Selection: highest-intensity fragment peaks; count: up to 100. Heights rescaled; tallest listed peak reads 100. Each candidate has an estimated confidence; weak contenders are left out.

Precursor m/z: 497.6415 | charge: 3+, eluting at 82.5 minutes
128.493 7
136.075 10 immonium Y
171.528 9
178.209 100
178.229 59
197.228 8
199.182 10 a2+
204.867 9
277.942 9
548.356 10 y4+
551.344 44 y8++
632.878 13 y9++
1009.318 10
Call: ILYPK(gg)TLFLLR
ID confidence: 90%
Mods: a diglycine remnant of ubiquitin on K5
Theoretical neutral mass: 1489.9021 Da
Mass error: +0.4 ppm
Intensity explained: 29%
Bonds covered: 3 of 10
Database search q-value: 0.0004
From protein: Protein phosphatase 3 catalytic subunit alpha (PPP3CA, Q08209)
Position in protein: 138-148
Species: Homo sapiens
Observed mass: 1489.903 Da

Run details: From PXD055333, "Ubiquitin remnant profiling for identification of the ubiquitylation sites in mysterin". Material from Homo sapiens was analysed. The sample: strain: HEK293T; material: cells; extract: K-ε-GG ubiquitin remnant peptide enrichment. Cleavage enzyme: trypsin. The fragmentation method was HCD, and the measurements were made on Orbitrap Fusion Lumos.